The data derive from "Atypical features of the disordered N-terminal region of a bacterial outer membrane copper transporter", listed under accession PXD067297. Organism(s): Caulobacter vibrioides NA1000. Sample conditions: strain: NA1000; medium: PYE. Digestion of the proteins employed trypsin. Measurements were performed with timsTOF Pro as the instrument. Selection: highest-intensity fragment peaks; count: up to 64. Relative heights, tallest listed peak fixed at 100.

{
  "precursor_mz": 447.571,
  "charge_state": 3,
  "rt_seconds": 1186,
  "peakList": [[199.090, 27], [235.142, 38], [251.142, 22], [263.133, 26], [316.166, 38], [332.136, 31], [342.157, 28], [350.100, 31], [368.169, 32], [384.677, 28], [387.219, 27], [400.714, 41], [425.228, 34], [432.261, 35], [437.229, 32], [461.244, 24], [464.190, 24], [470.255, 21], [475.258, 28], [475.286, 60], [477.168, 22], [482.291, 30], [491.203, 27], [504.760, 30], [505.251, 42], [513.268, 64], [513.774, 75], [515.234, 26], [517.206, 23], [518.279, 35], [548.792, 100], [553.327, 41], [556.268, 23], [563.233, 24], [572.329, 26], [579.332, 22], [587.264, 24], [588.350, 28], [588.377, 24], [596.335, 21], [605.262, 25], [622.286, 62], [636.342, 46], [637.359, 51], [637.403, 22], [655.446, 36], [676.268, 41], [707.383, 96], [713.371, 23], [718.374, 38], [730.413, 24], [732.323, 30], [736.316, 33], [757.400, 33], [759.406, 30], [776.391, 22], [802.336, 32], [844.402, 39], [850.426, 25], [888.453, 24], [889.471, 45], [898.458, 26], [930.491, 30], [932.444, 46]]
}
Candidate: MLAHNGEINTIK
Probability: 90%
Formula: C57H97N17O18S | Calculated monoisotopic mass: 1339.6918 Da | Backbone bonds with an ion: 4 of 11 | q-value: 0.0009 | Source protein: Glutamate synthase [NADPH] large chain (gltB, A0A0H3CDU5) | Species: Caulobacter vibrioides | Order taken from the database: M1-L2, H4-E7, N9-K12
Annotated peaks: b_3 = 316.166, b_7-H2O²⁺ = 368.169, y_4 = 475.286, y_9-NH3²⁺ = 504.760, y_9²⁺ = 513.268, y_9²⁺ M+1 = 513.774, y_10²⁺ = 548.792, y_5 = 588.377, y_11-H2O²⁺ = 596.335, b_7-NH3 = 736.316, y_7-NH3 = 757.400